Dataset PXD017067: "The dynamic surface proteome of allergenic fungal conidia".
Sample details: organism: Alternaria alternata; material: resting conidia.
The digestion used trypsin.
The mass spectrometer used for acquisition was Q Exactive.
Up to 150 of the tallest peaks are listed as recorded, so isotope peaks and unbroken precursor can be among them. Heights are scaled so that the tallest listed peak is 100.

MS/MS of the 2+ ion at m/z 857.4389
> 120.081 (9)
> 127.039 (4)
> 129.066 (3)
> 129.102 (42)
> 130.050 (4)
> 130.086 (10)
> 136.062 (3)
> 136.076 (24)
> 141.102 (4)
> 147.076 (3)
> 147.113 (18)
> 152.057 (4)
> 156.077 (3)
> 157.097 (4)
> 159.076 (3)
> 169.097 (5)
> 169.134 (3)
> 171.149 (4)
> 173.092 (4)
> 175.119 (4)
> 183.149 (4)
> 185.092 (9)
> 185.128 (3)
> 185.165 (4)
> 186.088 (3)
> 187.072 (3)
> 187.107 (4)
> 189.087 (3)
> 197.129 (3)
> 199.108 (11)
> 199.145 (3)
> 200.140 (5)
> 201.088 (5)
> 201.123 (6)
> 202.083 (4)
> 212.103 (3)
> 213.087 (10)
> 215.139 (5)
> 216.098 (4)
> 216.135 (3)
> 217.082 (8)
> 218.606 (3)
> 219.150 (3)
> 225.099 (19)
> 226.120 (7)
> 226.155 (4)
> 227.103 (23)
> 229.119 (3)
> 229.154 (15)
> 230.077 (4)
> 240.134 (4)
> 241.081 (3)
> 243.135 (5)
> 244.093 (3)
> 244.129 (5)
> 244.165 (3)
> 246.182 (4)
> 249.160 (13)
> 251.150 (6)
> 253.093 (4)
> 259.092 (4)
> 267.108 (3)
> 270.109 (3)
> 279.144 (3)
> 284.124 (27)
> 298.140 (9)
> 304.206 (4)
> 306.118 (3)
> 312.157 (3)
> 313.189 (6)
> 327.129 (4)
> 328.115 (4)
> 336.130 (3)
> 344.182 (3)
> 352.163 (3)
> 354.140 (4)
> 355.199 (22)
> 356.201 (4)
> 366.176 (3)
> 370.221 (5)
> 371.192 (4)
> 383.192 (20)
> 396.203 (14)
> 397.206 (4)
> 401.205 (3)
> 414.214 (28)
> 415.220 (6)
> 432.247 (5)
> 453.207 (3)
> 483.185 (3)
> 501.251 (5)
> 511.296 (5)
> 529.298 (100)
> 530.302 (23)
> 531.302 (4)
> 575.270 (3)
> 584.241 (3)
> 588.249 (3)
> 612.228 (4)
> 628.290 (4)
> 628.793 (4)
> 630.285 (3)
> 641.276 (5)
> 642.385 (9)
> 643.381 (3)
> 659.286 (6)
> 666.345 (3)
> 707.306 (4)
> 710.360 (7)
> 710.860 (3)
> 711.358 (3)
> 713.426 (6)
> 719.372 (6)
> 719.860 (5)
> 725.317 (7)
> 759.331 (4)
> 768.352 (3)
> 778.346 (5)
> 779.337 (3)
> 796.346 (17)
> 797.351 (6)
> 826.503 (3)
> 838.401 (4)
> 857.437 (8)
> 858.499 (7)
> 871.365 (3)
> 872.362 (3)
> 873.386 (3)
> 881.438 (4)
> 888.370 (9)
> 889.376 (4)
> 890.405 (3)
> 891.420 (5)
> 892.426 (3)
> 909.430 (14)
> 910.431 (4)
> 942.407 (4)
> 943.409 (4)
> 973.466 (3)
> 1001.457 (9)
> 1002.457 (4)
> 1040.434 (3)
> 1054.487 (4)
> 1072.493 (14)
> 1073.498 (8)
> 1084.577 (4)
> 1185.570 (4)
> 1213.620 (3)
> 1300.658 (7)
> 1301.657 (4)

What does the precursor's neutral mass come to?
Applying (m/z − 1.00728) × 2 yields 1712.863 Da.

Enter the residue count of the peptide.
Number of residues: 15.

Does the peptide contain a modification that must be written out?
No.

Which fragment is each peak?
147.113  y1
246.182  y2
432.247  y4
529.298  y5
642.385  y6
713.426  y7
826.503  y8
1084.577  y10
1213.620  y11
1300.658  y12
719.372  y13^2+
414.214  b3
501.251  b4
630.285  b5
759.331  b6
888.370  b7
1001.457  b8
1072.493  b9
1185.570  b10
129.102  y1-H2O
130.086  y1-NH3
229.154  y2-NH3
511.296  y5-H2O
710.360  y13-H2O^2+
396.203  b3-H2O
1054.487  b9-H2O
249.160  a2
973.466  a8
857.437  p^2+
284.124  internal PEG
336.130  internal HSE-H2O
354.140  internal HSE
383.192  internal PEGV
397.206  internal IPEG
483.185  internal HSEE
136.076  immonium Y
415.220  b3 isotope
530.302  y5 isotope
531.302  y5 2nd isotope
710.860  y13-H2O^2+ isotope
711.358  y13-H2O^2+ 2nd isotope
889.376  b7 isotope
1002.457  b8 isotope
1073.498  b9 isotope
1301.657  y12 isotope

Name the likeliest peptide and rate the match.
YIHSEEELAIPEGVK
Assignment confidence: 99%
Next best: none close

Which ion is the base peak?
m/z 529.298 corresponds to y5, i.e. the last 5 residues (PEGVK), charge 1+.

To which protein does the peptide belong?
Ribosomal protein L6 (AA0117_g6418, A0A177DJV1, Alternaria alternata), residues 3 to 17.